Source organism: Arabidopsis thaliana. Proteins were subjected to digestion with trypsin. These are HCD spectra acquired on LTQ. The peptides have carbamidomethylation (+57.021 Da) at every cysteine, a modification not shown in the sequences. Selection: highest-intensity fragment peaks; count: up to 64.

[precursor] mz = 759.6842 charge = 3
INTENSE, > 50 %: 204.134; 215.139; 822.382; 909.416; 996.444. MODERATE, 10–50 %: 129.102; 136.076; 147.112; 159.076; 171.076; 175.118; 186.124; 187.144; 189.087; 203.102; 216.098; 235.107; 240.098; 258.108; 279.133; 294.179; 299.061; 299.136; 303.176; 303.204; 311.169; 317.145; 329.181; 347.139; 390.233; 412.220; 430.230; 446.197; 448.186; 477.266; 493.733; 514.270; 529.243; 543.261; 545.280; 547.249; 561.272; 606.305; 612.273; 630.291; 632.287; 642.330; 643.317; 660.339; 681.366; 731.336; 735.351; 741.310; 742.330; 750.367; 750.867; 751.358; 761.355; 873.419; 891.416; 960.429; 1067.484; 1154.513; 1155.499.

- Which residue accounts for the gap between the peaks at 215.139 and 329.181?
  Measured gap 114.042 versus residue mass 114.043: a match to asparagine (N).

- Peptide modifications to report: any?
  Nope.

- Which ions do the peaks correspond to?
  y10 at 996.444 | y2 at 204.134 | y8 at 822.382 | y9 at 909.416 | b2 at 215.139 | a2 at 187.144 | y5 at 477.266 | y11 at 1067.484 | y7 at 735.351 | b6 at 660.339 | y6 at 606.305 | y1-18 at 129.102 | TNTM internal at 448.186 | y12 at 1154.513 | y4 at 390.233 | y1 at 147.112 | ST-18 internal at 171.076 | b5 at 561.272 | b4 at 430.230 | TN internal at 216.098 | ST internal at 189.087 | b4-18 at 412.220 | b5-18 at 543.261 | b3 at 329.181 | TNT-18 internal at 299.136 | b6-18 at 642.330 | b3-18 at 311.169 | TNT internal at 317.145 | SA internal at 159.076 | NTM internal at 347.139 | b6-17 at 643.317 | y3 at 303.204 | y2-18 at 186.124

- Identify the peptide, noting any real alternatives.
  1) ITNTMVSSTSTSASSSEESSVGK [very high]

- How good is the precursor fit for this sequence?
  The computed m/z is 759.6848; the error is therefore -0.8 ppm.

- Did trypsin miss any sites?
  Count: 0.

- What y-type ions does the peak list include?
  y1, y2, y3, y4, y5, y6, y7, y8, y9, y10, y11 and y12.